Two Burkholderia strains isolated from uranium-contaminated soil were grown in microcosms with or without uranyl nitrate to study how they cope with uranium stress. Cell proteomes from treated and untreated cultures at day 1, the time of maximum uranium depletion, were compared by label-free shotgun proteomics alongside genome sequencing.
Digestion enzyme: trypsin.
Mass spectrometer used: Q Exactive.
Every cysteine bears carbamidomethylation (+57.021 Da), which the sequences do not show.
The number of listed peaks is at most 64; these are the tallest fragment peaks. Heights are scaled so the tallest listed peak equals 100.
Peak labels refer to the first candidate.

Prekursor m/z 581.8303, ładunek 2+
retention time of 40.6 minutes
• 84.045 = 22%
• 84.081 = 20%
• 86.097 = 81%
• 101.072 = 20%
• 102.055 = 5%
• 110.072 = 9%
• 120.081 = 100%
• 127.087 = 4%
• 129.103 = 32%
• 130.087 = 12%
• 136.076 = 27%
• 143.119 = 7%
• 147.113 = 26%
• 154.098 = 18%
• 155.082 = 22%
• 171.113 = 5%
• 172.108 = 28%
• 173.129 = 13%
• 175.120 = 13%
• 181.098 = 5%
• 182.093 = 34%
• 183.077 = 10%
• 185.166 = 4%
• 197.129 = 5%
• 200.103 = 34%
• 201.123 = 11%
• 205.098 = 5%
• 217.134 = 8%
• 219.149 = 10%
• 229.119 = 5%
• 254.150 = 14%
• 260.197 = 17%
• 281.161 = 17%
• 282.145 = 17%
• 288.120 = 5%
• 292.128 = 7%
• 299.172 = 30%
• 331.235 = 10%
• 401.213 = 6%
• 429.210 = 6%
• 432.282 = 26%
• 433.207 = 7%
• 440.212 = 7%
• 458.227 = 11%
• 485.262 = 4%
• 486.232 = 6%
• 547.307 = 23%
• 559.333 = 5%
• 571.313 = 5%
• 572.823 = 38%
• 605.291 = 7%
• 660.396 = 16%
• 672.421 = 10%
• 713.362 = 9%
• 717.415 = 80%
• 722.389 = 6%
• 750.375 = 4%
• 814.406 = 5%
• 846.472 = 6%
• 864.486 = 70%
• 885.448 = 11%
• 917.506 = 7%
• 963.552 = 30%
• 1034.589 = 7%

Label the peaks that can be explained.
84.045: imm. Q-NH3, 84.081: imm. K-NH3, 86.097: imm. L/I, 101.072: a1, 120.081: imm. F, 129.103: y1-H2O, 130.087: y1-NH3, 143.119: internal AV-CO, 147.113: y1, 171.113: internal AV, 172.108: a2, 182.093: b2-H2O, 183.077: b2-NH3, 200.103: b2, 201.123: internal ID-CO, 205.098: internal FG, 229.119: internal ID, 260.197: y2, 281.161: b3-H2O, 282.145: b3-NH3, 288.120: internal DTA, 299.172: b3, 331.235: y3, 429.210: b4-NH3, 432.282: y4, 433.207: internal FGID, 486.232: b5-NH3, 547.307: y5, 572.823: p-H2O++, 660.396: y6, 713.362: b7-H2O, 717.415: y7, 814.406: b8-H2O, 846.472: y8-H2O, 864.486: y8, 885.448: b9-H2O, 963.552: y9, 1034.589: y10

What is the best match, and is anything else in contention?
QAVFGIDTALK, secure, 99%